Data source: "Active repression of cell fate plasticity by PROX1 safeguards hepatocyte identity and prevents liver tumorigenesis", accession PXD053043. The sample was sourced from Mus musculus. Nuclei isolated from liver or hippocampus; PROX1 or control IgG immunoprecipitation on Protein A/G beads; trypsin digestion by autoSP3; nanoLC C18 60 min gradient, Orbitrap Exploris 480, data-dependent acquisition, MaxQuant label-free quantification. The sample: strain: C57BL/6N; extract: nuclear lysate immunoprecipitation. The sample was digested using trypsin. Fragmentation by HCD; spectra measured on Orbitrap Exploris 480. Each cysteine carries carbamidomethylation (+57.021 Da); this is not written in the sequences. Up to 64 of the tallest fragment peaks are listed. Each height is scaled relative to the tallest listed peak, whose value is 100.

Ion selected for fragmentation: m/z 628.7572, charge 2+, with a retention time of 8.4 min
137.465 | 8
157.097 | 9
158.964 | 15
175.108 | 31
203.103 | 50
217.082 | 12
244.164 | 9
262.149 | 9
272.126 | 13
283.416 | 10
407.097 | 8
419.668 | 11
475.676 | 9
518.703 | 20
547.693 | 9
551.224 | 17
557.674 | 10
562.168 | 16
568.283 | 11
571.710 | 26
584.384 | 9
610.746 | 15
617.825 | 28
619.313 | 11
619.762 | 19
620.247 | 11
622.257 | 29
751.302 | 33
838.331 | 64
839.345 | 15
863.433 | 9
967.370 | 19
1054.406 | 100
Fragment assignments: 175.108 = a2+ | 203.103 = b2+ | 217.082 = int(SE) | 262.149 = y2+ | 272.126 = b3-H2O+ | 419.668 = y7++ | 475.676 = y8-NH3++ | 518.703 = y9-H2O++ | 551.224 = y4+ | 620.247 = precursor-NH3++ | 622.257 = y5+ | 751.302 = y6+ | 838.331 = y7+ | 967.370 = y8+ | 1054.406 = y9+
Peptide: TTSESEACESR
Confidence in the match: near certain, 99%
Modifications: only the fixed ones; Molecular formula: C46H77N15O24S; Monoisotopic mass: 1255.4987 Da; Cleavages seen: 7 of 10; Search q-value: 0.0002; Source protein: Nucleolar MIF4G domain-containing protein 1 (Nom1, Q3UFM5); Position in protein: 58-68; Order not fixed by the main ion series: C8-E9, S10-R11